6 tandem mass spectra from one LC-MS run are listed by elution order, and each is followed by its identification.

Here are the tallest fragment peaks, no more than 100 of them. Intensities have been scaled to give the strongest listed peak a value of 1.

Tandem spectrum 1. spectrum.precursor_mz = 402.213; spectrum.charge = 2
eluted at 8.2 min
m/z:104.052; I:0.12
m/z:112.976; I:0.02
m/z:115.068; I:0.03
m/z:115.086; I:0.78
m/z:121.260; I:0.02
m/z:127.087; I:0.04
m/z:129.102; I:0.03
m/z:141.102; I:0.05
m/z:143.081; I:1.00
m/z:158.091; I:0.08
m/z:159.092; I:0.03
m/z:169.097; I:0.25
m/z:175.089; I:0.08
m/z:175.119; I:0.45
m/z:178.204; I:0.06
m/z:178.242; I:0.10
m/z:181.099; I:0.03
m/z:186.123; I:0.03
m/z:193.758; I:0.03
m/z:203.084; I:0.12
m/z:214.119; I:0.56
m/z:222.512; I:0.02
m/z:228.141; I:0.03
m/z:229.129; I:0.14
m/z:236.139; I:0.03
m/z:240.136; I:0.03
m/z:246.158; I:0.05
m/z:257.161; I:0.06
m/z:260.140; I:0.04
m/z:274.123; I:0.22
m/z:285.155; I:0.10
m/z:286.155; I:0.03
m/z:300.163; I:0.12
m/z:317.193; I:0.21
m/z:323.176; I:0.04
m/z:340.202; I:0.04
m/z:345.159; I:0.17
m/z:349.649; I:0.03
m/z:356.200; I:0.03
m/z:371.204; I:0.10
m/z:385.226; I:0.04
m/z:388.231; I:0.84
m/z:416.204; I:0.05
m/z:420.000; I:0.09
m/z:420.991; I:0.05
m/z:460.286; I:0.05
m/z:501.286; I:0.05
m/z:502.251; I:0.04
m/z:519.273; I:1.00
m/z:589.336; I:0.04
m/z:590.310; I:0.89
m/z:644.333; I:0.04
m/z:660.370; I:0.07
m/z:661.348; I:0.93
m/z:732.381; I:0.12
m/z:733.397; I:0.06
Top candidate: AAAAASWR
Probability: 0.99
Modifications: none
Formula: C35H54N12O10
Neutral mass: 802.411 Da
What each peak is:
175.119	y1
519.273	y4
260.140	y4^2
590.310	y5
661.348	y6
732.381	y7
143.081	b2
214.119	b3
285.155	b4
356.200	b5
158.091	y1-NH3
502.251	y4-NH3
115.086	a2
186.123	a3
257.161	a4
274.123	int SW
345.159	int ASW
159.092	immonium W

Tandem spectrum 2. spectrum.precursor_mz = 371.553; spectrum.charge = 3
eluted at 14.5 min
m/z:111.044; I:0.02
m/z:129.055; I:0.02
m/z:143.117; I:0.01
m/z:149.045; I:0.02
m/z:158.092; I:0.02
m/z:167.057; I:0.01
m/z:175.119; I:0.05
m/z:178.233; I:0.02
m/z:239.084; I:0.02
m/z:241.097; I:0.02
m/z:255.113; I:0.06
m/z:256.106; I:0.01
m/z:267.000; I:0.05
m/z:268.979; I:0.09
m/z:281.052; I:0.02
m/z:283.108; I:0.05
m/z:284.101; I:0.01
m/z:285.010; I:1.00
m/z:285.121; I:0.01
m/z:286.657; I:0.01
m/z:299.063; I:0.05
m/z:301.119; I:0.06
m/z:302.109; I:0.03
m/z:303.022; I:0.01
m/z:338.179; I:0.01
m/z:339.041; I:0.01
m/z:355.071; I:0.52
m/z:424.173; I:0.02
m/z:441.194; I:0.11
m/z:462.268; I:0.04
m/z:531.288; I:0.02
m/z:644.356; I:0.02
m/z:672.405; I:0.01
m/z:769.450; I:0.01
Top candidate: TNKPPISLSR
Probability: 0.90
Modifications: none
Formula: C48H85N15O15
Neutral mass: 1111.637 Da
What each peak is:
175.119	y1
462.268	y4
672.405	y6
769.450	y7
158.092	y1-NH3

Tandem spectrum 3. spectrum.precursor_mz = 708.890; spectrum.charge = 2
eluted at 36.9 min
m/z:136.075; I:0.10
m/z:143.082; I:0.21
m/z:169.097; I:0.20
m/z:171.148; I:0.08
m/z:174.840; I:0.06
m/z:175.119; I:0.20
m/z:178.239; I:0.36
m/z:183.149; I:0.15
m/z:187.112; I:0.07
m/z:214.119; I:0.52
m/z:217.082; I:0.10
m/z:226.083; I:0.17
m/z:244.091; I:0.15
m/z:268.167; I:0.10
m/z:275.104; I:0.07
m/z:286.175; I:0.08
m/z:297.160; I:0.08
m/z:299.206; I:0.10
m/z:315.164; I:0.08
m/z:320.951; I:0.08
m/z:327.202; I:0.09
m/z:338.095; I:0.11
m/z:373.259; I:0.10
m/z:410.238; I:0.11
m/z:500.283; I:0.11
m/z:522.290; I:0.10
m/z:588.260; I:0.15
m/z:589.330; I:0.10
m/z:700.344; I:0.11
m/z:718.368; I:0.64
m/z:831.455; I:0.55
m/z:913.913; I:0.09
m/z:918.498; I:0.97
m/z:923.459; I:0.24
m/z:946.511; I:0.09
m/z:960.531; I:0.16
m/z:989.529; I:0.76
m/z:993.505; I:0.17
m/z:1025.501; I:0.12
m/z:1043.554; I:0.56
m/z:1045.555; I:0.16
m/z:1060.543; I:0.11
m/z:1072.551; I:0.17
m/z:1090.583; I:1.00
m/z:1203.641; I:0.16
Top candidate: AAALTASIETDVVR
Probability: 0.99
Modifications: none
Formula: C60H105N17O22
Source protein: Uncharacterized protein (I4F81_002947, A0ACC3BRY9)
Residues: 520-533
Neutral mass: 1415.765 Da
What each peak is:
175.119	y1
373.259	y3
589.330	y5
718.368	y6
831.455	y7
918.498	y8
989.529	y9
1090.583	y10
1203.641	y11
143.082	b2
214.119	b3
327.202	b4
1072.551	y10-H2O
410.238	b5-H2O
299.206	a4
217.082	int TD
268.167	int ALT-H2O
286.175	int ALT

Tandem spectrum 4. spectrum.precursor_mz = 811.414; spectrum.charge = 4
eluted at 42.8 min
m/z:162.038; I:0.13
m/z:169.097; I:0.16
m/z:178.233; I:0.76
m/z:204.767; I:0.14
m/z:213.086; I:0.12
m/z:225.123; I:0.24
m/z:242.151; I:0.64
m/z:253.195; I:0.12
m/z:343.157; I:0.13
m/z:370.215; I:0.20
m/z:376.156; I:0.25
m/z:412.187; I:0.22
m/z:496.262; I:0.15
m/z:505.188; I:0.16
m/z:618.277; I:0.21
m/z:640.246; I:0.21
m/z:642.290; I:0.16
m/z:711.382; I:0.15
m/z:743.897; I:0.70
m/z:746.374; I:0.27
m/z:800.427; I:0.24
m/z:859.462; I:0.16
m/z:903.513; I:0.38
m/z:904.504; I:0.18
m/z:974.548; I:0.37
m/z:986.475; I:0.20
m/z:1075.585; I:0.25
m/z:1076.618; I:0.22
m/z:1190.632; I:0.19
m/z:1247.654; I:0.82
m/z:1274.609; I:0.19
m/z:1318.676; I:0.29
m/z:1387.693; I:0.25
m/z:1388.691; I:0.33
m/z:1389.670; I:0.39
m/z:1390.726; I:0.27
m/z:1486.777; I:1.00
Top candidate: IQQPDANMLKPYDELPAAGDTASEGELLKK
Probability: 0.90
Modifications: none
Formula: C141H228N36O49S
Source protein: UTP--glucose-1-phosphate uridylyltransferase (glugp, A0A1J0I8U6)
Residues: 86-115
Neutral mass: 3241.627 Da
What each peak is:
903.513	y8
974.548	y9
1075.585	y10
1190.632	y11
1247.654	y12
1318.676	y13
1486.777	y15
743.897	y15^2
496.262	y15^3
800.427	y16^2
1388.691	y26^2
242.151	b2
370.215	b3
225.123	b2-NH3
169.097	int PA
213.086	int PD
618.277	int PYDEL
642.290	int PDANML

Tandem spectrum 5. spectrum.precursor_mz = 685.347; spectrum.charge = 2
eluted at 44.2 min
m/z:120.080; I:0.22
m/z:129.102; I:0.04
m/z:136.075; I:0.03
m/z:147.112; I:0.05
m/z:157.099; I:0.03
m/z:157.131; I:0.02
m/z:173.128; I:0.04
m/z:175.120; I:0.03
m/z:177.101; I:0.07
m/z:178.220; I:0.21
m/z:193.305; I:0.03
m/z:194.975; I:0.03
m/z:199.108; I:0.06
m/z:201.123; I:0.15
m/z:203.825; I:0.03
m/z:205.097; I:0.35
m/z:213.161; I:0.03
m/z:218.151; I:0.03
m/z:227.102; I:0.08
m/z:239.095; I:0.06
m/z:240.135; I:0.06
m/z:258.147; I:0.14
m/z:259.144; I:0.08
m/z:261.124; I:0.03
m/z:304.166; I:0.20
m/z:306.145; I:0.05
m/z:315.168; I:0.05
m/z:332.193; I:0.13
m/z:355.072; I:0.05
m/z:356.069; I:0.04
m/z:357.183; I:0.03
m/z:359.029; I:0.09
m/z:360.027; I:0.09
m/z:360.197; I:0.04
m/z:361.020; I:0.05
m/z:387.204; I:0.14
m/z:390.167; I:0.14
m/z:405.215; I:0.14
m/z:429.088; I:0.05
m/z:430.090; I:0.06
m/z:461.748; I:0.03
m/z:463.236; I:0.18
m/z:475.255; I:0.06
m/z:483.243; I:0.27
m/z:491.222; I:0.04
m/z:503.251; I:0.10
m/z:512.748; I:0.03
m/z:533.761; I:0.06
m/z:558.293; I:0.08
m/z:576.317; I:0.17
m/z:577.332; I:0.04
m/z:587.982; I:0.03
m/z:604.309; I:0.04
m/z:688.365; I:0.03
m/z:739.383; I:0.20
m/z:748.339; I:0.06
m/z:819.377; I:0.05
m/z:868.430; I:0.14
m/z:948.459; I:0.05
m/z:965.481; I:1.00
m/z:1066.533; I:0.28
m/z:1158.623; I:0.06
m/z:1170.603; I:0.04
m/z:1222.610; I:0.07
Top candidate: FGVTPEYLMNAK
Probability: 0.99
Modifications: none
Formula: C63H96N14O18S
Neutral mass: 1368.679 Da
What each peak is:
147.112	y1
218.151	y2
332.193	y3
463.236	y4
576.317	y5
739.383	y6
868.430	y7
965.481	y8
483.243	y8^2
1066.533	y9
533.761	y9^2
1222.610	y11
205.097	b2
304.166	b3
405.215	b4
129.102	y1-H2O
201.123	y2-NH3
315.168	y3-NH3
948.459	y8-NH3
387.204	b4-H2O
177.101	a2
157.099	int GV
199.108	int TP
227.102	int PE
240.135	int GVT-H2O
258.147	int GVT
390.167	int PEY
503.251	int PEYL
748.339	int PEYLMN
120.080	immonium F
136.075	immonium Y

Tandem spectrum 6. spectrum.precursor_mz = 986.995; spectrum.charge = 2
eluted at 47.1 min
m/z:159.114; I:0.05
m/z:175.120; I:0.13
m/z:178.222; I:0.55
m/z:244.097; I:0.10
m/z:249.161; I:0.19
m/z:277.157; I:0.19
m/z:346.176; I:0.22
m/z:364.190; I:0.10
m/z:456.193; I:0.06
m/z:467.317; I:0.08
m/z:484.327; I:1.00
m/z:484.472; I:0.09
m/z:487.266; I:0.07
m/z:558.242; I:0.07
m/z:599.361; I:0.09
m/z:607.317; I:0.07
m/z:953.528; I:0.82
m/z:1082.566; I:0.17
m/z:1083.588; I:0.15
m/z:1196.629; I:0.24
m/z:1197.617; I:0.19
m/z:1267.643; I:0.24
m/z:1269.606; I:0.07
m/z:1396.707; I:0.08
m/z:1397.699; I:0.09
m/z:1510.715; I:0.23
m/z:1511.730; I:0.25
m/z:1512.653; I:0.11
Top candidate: IYSVNEANEPAWDPVLR
Probability: 0.99
Modifications: none
Formula: C89H133N23O28
Neutral mass: 1971.975 Da
What each peak is:
175.120	y1
484.327	y4
599.361	y5
953.528	y8
1082.566	y9
1196.629	y10
1267.643	y11
1396.707	y12
1510.715	y13
277.157	b2
364.190	b3
346.176	b3-H2O
249.161	a2
244.097	int NE
1397.699	y12 13C
1511.730	y13 13C

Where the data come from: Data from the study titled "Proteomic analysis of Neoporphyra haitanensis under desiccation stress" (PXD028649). The sample was sourced from Pyropia haitanensis. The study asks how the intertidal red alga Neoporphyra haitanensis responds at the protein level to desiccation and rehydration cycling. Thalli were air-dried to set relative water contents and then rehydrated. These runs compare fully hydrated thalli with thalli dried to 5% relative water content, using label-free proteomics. The sample: material: thalli; treatment: hydrated (control). Protease: trypsin. The fragmentation method was HCD, and the measurements were made on Orbitrap Fusion Lumos.